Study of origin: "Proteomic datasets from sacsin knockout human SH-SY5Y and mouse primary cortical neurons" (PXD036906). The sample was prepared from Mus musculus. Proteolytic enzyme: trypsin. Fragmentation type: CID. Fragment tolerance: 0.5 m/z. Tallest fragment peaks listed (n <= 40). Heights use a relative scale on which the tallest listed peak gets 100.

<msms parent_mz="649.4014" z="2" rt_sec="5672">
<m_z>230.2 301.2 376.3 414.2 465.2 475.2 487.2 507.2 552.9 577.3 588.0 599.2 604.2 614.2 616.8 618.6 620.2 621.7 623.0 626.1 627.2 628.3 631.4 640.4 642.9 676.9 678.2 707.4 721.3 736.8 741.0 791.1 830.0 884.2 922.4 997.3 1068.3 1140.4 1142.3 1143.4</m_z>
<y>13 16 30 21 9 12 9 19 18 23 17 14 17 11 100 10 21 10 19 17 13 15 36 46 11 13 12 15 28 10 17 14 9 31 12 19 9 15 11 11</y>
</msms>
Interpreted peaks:
m/z 376.3: y1
m/z 507.2: y2
m/z 620.2: y3
m/z 721.3: y4
m/z 884.2: y5
m/z 997.3: y6
m/z 301.2: b1
m/z 414.2: b2
m/z 577.3: b3
m/z 678.2: b4
m/z 922.4: b6
m/z 640.4: prec-H2O(2+)
Ranked matches:
1. [TMT6plex]-ALYTLMK[TMT6plex] - firm
Calculated monoisotopic mass: 1296.7881 Da
Bond coverage: 6 of 6
Source protein: Lipid droplet-associated hydrolase (Ldah, Q8BVA5)
Position in protein: 66-72
Protein's organism: Mus musculus
Measured neutral mass: 1296.788 Da
Stretches of unproven order: none